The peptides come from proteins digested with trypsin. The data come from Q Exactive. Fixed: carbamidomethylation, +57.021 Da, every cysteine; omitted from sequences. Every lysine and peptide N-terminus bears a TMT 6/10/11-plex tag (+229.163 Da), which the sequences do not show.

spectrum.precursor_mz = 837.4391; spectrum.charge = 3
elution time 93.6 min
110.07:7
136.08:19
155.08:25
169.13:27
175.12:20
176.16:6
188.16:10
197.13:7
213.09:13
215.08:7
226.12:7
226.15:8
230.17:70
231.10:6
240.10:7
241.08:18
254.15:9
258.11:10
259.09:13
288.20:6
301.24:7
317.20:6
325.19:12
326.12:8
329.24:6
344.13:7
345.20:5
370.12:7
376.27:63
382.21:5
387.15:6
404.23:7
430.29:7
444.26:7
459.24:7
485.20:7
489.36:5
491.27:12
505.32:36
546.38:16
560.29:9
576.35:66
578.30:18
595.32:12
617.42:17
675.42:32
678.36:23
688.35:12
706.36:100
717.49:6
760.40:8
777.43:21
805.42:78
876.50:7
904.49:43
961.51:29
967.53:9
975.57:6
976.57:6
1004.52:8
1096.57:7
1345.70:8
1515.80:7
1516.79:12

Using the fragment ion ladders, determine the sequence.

The precursor, m/z 837.4391 with charge state 3+, has neutral mass 2509.295 Da.

y series (read from the C-terminus; start 19.018, water plus a proton):
y1 376.27: +357.25 = K(+229.16)
y2 505.32: +129.05 = E
y3 576.35: +71.03 = A
y4 675.42: +99.07 = V
y6 967.53: +292.11 = a gap consistent with E + Y
y7 1096.57: +129.04 = E
Mass difference, last y ion to MH+: 1413.73 = an unresolved gap

b ions: N-terminus first, starting mass one proton (1.007):
b1 317.20: +316.19 = S with the terminal +229.16
b2 404.23: +87.03 = S
b3 491.27: +87.04 = S
b4 578.30: +87.03 = S
b5 706.36: +128.06 = Q
b6 805.42: +99.06 = V
b7 904.49: +99.07 = V
b8 961.51: +57.02 = G

The complement of y 1096.57 lies 453.23 from b 961.51: an unresolved gap

The steps fix SSSSQVVG{453.23}E{292.11}VAEK, where a mass stands for residues that they leave open.

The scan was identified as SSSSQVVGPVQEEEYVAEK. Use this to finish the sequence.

PVQE accounts for the 453.23 gap (calc. 453.222).
EY accounts for the 292.11 gap (calc. 292.106).
The whole peptide comes to 2509.295 Da, against 2509.295 measured.

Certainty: very strong, 99%
Ion assignments: 376.27 (y1); 505.32 (y2); 576.35 (y3); 675.42 (y4); 967.53 (y6); 1096.57 (y7); 317.20 (b1); 404.23 (b2); 491.27 (b3); 578.30 (b4); 706.36 (b5); 805.42 (b6); 904.49 (b7); 961.51 (b8); 560.29 (b4-18); 688.35 (b5-18); 678.36 (a5); 777.43 (a6); 876.50 (a7); 155.08 (int. GP); 169.13 (int. PV-28); 197.13 (int. PV); 231.10 (int. EE-28); 240.10 (int. QE-18); 241.08 (int. EE-18); 254.15 (int. VGP); 258.11 (int. QE); 259.09 (int. EE); 325.19 (int. PVQ); 382.21 (int. GPVQ); 387.15 (int. QEE); 136.08 (immonium Y); 230.17 (whole tag)